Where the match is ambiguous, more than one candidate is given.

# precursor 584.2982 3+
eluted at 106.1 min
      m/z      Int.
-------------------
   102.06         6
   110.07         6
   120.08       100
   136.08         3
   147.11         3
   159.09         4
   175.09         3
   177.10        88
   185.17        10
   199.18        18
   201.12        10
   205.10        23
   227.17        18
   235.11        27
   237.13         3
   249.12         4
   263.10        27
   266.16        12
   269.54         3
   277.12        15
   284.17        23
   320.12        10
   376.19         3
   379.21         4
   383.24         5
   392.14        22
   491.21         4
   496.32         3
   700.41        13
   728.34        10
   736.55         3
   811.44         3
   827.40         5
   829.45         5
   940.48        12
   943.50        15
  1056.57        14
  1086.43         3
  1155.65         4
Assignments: 147.11: y(1) +K | 284.17: y(2) +H | 383.24: y(3) +V | 496.32: y(4) +L | 700.41: y(6) +GF | 829.45: y(7) +E | 943.50: y(8) +N | 1056.57: y(9) +L | 1155.65: y(10) +V | 205.10: b(2) +GF | 320.12: b(3) +D | 266.16: y(2)-H2O | 811.44: y(7)-H2O | 177.10: a(2) | 235.11: FD-CO internal | 237.13: VH internal | 249.12: FE-CO internal | 263.10: FD internal | 277.12: FE internal | 376.19: FEV internal | 392.14: DFE internal | 491.21: DFEV internal | 102.06: imm(E) | 110.07: imm(H) | 120.08: imm(F)
Top candidate: GFDFEVLNEGFLVHK (0.99)
PTMs: none; Molecular formula: C83H119N19O23; Calculated monoisotopic mass: 1749.8726 Da; Neutral mass: 1749.873 Da; Order taken from the database: G1-F2, F4-E5, G10-F11

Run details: The sample is from Homo sapiens. Label-free quantitative proteomics of cerebrospinal fluid from patients with neuronopathic (type 3) Gaucher disease compared with age-matched controls, to find markers of brain pathology. Each subject's CSF was injected in technical triplicate. Conditions of this sample: material: cerebrospinal fluid; method: label-free nanoLC-MS/MS, Q Exactive DDA Top12. Peptide fragmentation: HCD.